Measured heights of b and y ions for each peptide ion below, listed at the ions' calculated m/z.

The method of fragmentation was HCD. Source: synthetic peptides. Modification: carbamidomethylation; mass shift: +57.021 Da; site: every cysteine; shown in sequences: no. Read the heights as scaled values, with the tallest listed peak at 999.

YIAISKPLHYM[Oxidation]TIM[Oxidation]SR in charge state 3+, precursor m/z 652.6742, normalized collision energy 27
175.119	20	y1+
277.155	230	b2+
348.192	190	b3+
461.276	10	b4+
467.212	20	y7++
535.742	20	y8++
623.318	20	y5+
640.810	190	y10++
704.857	100	y11++
748.373	450	y12++
770.354	20	y6+
804.915	270	y13++
840.434	999	y14++
896.976	40	y15++
933.417	30	y7+
1023.599	20	b9+
1070.476	20	y8+
1280.613	70	y10+

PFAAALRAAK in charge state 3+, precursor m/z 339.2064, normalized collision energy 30
147.113	170	y1+
245.128	180	b2+
315.208	140	y6++
316.166	80	b3+
350.727	340	y7++
386.245	290	y8++
445.288	80	y4+
459.780	150	y9++
558.372	300	y5+
629.409	629	y6+
700.446	999	y7+
771.484	460	y8+

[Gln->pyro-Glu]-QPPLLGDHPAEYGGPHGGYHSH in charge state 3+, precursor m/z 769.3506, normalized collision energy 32
156.077	999	y1+
209.092	709	b2+
243.109	500	y2+
306.145	789	b3+
380.168	110	y3+
397.670	60	y7++
419.229	559	b4+
446.196	110	y8++
474.707	70	y9++
503.218	100	y10++
532.313	170	b5+
543.231	30	y4+
584.750	90	y11++
589.334	50	b6+
600.253	60	y5+
649.271	50	y12++
657.274	290	y6+
684.789	70	y13++
704.361	30	b7+
733.316	619	y14++
794.333	120	y7+
801.845	240	y15++
825.389	70	b16++
841.420	220	b8+
859.359	40	y16++
882.410	80	b18++
887.869	599	y17++
891.386	100	y8+
944.411	220	y18++
948.407	70	y9+
963.942	150	b19++
1000.954	60	y19++
1005.429	140	y10+
1032.472	160	b20++
1049.480	240	y20++
1075.988	120	b21++
1138.553	120	b11+
1168.492	110	y11+
1297.534	40	y12+
1301.616	40	b12+
1358.638	30	b13+
1368.572	70	y13+
1415.659	100	b14+
1465.624	220	y14+

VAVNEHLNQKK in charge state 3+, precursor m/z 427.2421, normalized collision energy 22
147.113	20	y1+
171.113	180	b2+
384.224	10	b4+
448.751	10	y7++
505.773	160	y8++
517.309	20	y4+
555.307	999	y9++
590.825	939	y10++
630.393	10	y5+
767.452	20	y6+

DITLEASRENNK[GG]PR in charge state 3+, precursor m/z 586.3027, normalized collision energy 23
229.118	140	b2+
272.172	10	y2+
330.166	90	b3+
443.250	10	b4+
557.789	50	y8++
572.293	20	b5+
593.308	170	y9++
657.829	450	y10++
714.371	300	y11++
743.368	20	b12++
764.895	999	y12++